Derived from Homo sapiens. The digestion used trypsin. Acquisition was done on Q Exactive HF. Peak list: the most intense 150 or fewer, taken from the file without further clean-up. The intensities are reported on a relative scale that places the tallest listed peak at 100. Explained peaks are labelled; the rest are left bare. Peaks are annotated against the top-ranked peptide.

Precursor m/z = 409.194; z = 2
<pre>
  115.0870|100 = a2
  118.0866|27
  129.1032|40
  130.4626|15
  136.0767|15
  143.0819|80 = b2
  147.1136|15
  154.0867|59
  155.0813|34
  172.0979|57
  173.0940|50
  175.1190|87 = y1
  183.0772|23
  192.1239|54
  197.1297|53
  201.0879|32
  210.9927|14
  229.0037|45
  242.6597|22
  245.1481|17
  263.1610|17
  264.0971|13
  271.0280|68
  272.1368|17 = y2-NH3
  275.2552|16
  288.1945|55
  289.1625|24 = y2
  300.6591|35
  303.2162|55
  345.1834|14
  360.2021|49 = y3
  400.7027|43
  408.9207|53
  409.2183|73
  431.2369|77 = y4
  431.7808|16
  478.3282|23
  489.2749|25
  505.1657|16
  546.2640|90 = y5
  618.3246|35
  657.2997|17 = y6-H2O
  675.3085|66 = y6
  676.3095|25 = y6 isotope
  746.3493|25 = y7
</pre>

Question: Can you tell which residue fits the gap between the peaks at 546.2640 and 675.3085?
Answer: Delta = 129.0445; match: glutamate (E) (residue mass 129.0426).

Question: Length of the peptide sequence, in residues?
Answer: 8 residues long.

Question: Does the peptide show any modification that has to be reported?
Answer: Negative.

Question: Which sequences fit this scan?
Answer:
  AAEDAANR 0.99

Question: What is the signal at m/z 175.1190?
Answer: Identity of m/z 175.1190: y1 - the last residue (R), charge 1+.